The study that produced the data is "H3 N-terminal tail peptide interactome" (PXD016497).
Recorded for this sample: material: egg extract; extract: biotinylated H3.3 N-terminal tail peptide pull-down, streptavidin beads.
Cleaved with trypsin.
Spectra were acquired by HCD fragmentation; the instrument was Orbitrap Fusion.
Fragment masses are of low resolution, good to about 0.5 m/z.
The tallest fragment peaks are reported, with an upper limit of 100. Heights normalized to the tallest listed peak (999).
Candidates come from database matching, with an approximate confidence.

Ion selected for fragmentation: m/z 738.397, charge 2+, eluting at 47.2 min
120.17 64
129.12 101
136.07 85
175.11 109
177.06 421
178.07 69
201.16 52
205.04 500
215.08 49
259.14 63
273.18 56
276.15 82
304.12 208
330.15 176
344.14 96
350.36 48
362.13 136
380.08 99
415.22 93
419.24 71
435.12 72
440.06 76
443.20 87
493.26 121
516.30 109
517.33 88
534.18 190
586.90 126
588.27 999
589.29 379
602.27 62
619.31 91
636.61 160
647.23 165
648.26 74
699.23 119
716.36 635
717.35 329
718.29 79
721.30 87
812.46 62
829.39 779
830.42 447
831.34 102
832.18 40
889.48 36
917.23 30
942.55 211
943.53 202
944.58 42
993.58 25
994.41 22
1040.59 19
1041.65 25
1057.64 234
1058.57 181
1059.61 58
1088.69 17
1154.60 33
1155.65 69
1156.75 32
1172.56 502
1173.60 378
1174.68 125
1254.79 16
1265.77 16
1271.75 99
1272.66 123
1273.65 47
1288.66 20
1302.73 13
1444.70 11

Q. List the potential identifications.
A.
#1 GFVDDIIQPSKTR: 99%

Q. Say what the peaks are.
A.
588.27: y5
829.39: y7
716.36: y6
1172.56: y10
205.04: b2
830.42: y7 iso1
177.06: a2
589.29: y5 iso1
1173.60: y10 iso1
717.35: y6 iso1
1057.64: y9
942.55: y8
304.12: b3
534.18: b5
1058.57: y9 iso1
647.23: b6
636.61: y11(2+)
586.90: y10(2+)
516.30: b5-H2O
175.11: y1
1271.75: y11
415.22: y7(2+)
619.31: a6
276.15: y2 or a3
648.26: b6 iso1
419.24: b4
1155.65: y10-NH3
120.17: F immonium
259.14: y2-NH3
812.46: y7-NH3
1154.60: y10-H2O
1156.75: y10-NH3 iso1
1040.59: y9-NH3

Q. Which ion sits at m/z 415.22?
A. The identity of the m/z 415.22 peak is y7(2+): the last 7 residues (IQPSKTR), charge 2+.

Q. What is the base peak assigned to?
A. At m/z 588.27: y5, corresponding to the last 5 residues (PSKTR), charge 1+.